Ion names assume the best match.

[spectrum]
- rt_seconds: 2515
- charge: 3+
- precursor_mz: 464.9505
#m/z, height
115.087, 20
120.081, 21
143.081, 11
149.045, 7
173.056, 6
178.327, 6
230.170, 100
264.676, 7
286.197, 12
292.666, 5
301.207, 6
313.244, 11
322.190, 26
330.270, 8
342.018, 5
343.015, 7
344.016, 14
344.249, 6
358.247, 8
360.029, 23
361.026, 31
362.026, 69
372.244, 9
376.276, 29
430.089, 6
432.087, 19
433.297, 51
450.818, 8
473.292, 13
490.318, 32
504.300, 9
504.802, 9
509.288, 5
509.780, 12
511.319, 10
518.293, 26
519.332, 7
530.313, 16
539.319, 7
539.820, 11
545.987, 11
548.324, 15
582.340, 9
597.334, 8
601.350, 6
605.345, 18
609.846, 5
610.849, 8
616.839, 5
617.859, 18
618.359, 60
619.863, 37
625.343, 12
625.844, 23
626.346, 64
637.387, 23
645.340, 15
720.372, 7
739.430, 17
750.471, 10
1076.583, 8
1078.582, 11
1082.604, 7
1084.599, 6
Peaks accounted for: 230.170 is intact tag, 626.346 is b4-17, 490.318 is y2, 376.276 is y1, 322.190 is b4(2+), 637.387 is y3, 120.081 is imm(F), 739.430 is b5-17, 473.292 is y2-17, 750.471 is y4, 511.319 is b3-17, 372.244 is b2, 264.676 is b3(2+), 301.207 is b1, 344.249 is a2, 509.288 is b7(2+)
Potential peptides:
* [+229.1629]-AARDIFNK[+229.1629] (99%)
PTMs: a TMT 6/10/11-plex tag on the N-terminus and a TMT 6/10/11-plex tag on K8
Precursor error: +0.4 ppm
Bond coverage: 7 of 7
Protein match: Non-selective voltage-gated ion channel VDAC2 (Vdac2, Q60930)
Protein positions: 25-32
Taxon: Mus musculus
Observed mass: 1391.830 Da

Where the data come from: Sample origin: Mus musculus. Conditions of this sample: strain: C57BL/6J; material: quadriceps muscle; extract: TiO2 phosphopeptide enrichment (acetyl-lysine flow-through); sex: male; mixed groups: young, aged, aged + Corylin, pooled reference. The protease here was trypsin. The mass spectrometer used for acquisition was Orbitrap Fusion Lumos.